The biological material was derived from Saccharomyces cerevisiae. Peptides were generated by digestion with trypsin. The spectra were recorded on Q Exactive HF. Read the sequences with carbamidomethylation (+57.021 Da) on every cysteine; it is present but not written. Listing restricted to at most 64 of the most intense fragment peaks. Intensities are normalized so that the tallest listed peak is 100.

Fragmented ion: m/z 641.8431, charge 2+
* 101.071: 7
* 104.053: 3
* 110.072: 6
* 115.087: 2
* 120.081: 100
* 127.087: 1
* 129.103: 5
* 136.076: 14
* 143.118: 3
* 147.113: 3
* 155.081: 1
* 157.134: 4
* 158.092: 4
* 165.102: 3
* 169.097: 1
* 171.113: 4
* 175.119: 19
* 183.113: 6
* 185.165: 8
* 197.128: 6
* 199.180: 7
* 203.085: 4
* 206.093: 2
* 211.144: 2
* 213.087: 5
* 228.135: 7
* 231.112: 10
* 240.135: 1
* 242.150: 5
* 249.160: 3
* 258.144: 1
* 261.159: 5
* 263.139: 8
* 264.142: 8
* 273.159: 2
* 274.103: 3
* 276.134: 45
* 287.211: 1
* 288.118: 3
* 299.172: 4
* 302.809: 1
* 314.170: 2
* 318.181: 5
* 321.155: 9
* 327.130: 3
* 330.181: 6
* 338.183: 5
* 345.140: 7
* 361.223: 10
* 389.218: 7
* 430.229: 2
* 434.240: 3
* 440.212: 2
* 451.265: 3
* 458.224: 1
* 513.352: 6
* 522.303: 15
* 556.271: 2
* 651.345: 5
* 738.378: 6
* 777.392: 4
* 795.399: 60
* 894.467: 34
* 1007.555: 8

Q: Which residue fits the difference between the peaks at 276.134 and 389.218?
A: The difference is 113.084, which corresponds to leucine or isoleucine (L/I), residue mass 113.084.

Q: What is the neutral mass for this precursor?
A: The neutral mass is 1281.672 Da, from (m/z − 1.00728) × 2.

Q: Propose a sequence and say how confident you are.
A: AGFLVGSEALYR
Confidence: firm, 99%

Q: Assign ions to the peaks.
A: 101.07: a2 | 120.08: F immonium | 136.08: Y immonium | 158.09: y1-NH3 | 175.12: y1 | 261.16: int FL | 274.10: int GSE | 276.13: b3 | 288.12: int SEA | 314.17: int EAL | 318.18: int GFL | 321.16: y2-NH3 | 338.18: y2 | 345.14: int GSEA | 361.22: a4 | 389.22: b4 | 434.24: y3-NH3 | 451.27: y3 | 522.30: y4 | 651.35: y5 | 738.38: y6 | 777.39: y7-H2O | 795.40: y7 | 894.47: y8 | 1007.56: y9

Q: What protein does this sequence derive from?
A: Glucan 1,3-beta-glucosidase (BGL2, P15703), residues 117 to 128.

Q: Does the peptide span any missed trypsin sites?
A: Zero.